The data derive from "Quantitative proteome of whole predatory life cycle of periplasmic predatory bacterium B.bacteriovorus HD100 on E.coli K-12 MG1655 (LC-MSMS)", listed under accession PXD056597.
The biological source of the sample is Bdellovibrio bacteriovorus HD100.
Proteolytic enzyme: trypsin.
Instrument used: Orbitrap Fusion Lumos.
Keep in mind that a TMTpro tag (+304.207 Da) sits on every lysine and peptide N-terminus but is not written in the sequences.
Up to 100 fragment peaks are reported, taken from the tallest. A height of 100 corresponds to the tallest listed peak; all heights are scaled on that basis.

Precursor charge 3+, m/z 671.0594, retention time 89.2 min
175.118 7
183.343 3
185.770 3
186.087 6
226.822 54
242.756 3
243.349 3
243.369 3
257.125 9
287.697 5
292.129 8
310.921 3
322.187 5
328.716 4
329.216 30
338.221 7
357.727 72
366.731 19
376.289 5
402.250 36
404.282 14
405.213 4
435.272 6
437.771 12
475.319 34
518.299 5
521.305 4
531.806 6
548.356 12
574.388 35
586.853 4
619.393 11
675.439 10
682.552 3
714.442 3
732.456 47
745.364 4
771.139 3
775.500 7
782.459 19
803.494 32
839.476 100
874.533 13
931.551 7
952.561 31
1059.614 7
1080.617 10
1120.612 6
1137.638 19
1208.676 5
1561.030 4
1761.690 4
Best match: VAVTGAAGQIGYALLFR, probability 0.99
Modifications: only the fixed ones
Formula: C87[13C]7H152N22[15N]2O24
Theoretical neutral mass: 2010.1587 Da
Error: -1.2 ppm
Matched intensity: 62%
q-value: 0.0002
Protein: Malate dehydrogenase (mdh, P61973)
Species: Bdellovibrio bacteriovorus
Precursor neutral mass: 2010.156 Da
Residues the ladder does not order: none
Assignments: y7 at 839.476, b5 at 732.456, b3 at 574.388, b2 at 475.319, b6 at 803.494, y8 at 952.561, y10 at 1137.638, y6 at 782.459, b1 at 404.282, b7 at 874.533, y4 at 548.356, y5 at 619.393, b4 at 675.439, y9 at 1080.617, AGQ internal at 257.125, GYA internal at 292.129, b8 at 931.551, y1 at 175.118, b9 at 1059.614, a6 at 775.500, y10-NH3 at 1120.612, y3 at 435.272, GQ internal at 186.087, y11 at 1208.676, a1 at 376.289, y2 at 322.187, IGYA internal at 405.213, b5-H2O at 714.442